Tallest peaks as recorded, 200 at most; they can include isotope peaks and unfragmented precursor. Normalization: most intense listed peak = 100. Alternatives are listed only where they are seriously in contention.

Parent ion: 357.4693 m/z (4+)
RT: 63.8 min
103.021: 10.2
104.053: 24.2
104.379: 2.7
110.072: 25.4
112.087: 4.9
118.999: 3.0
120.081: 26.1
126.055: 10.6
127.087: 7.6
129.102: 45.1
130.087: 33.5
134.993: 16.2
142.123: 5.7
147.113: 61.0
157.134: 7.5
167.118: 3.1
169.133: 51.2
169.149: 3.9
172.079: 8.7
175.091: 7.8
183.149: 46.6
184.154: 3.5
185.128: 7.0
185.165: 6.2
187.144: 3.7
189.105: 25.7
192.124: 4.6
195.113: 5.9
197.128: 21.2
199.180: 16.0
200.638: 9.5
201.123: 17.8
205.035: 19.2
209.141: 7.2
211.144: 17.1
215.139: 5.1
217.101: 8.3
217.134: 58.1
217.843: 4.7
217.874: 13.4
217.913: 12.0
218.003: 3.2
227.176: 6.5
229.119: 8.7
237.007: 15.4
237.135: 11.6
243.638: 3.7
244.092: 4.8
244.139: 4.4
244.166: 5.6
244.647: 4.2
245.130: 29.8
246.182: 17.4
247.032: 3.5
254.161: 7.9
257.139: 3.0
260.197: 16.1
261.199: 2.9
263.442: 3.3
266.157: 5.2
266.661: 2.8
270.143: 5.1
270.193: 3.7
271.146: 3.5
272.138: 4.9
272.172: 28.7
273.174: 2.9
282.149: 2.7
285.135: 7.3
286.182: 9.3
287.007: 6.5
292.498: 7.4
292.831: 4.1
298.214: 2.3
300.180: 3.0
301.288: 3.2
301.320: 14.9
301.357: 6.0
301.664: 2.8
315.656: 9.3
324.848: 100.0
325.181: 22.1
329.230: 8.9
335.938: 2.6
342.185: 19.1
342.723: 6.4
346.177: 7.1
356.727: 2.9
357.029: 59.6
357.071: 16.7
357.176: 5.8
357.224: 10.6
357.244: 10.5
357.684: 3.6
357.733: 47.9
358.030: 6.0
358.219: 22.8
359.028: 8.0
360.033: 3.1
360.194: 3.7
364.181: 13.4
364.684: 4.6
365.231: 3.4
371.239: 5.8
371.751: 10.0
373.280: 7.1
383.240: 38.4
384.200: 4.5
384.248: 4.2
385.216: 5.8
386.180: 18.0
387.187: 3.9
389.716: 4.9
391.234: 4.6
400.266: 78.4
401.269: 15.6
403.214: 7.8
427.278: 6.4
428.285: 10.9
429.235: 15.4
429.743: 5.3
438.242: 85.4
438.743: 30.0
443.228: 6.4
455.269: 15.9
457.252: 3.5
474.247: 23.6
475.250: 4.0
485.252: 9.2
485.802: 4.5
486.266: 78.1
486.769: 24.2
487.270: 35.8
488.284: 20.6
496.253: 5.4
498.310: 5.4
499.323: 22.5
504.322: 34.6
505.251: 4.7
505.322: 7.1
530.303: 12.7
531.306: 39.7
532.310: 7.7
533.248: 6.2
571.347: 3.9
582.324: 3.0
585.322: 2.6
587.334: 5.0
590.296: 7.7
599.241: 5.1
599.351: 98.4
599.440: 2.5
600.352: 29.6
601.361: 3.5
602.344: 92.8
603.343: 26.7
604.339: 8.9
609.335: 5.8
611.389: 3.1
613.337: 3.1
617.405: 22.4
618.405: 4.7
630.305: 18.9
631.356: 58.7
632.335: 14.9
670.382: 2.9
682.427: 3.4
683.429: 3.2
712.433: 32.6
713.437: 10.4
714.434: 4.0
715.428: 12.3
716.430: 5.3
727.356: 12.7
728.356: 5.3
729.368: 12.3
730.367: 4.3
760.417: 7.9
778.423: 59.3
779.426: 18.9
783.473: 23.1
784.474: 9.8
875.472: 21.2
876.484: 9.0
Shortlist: {"LTRLDILAMPRK": 0.99}
Chemical formula: C63H115N19O16S
Calculated mass: 1425.8490 Da
Precursor error: -0.6 ppm
Bond coverage: 8 of 11
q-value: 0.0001
Species: Mus musculus
Peak labels: y1 147.11, y3 400.27, y3(2+) 200.64, y4 531.31, y4(2+) 266.16, y5 602.34, y6 715.43, b2 215.14, b3 371.24, b5 599.35, b5(2+) 300.18, b6 712.43, y1-H2O 129.10, y1-NH3 130.09, y3-NH3 383.24, y3-NH3(2+) 192.12, y5-NH3 585.32, b2-H2O 197.13, b5-NH3 582.32, a2 187.14, internal ILA 298.21, internal RLD 385.22, internal TRLD 486.27, immonium M 104.05, immonium R-NH3 112.09, y4(2+) 13C 266.66, y3 13C 401.27, internal TRLD 13C 487.27, y4 13C 532.31, b5 13C 600.35, b5 13C2 601.36, y5 13C 603.34, b6 13C 713.44, b6 13C2 714.43, y6 13C 716.43

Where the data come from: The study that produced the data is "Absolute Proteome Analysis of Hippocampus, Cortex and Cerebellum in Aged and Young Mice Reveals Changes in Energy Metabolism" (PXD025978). Organism: Mus musculus. Sample conditions: strain: C57BL/10J; extract: SDS lysate, MED FASP LysC and trypsin digest. Proteins were digested with trypsin. Which instrument and fragmentation? Q Exactive HF and HCD.